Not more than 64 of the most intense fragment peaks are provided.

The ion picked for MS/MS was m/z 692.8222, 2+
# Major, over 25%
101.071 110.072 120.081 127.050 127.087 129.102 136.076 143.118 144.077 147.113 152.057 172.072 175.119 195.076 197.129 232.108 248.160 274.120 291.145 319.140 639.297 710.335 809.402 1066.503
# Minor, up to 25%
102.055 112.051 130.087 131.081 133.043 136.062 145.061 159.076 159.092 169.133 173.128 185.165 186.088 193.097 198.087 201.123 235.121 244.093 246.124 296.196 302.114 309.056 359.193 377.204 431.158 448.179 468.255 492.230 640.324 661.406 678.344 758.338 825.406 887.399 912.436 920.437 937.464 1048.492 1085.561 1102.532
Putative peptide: (cam)-NFEQVAFDETK
Conf.: favoured
Identified fragments:
- Imm-Q, 101.071
- Imm-E, 102.055
- Imm-F, 120.081
- y1-H2O, 129.102
- y1-NH3, 130.087
- a1, 144.077
- y1, 147.113
- b1, 172.072
- y2, 248.160
- a2, 291.145
- b2-NH3, 302.114
- b2, 319.140
- y3-H2O, 359.193
- y3, 377.204
- b3-NH3, 431.158
- b3, 448.179
- y4, 492.230
- y5, 639.297
- y6, 710.335
- y7, 809.402
- y8-NH3, 920.437
- y8, 937.464
- y9-H2O, 1048.492
- y9, 1066.503

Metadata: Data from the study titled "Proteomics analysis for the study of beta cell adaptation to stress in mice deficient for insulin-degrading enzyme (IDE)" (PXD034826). The sample material stems from Mus musculus. Recorded for this sample: strain: NOD; material: pancreatic islets. Proteolytic enzyme: trypsin. For these measurements the instrument was timsTOF. The software merged each recognised isotope cluster into one peak at charge 1.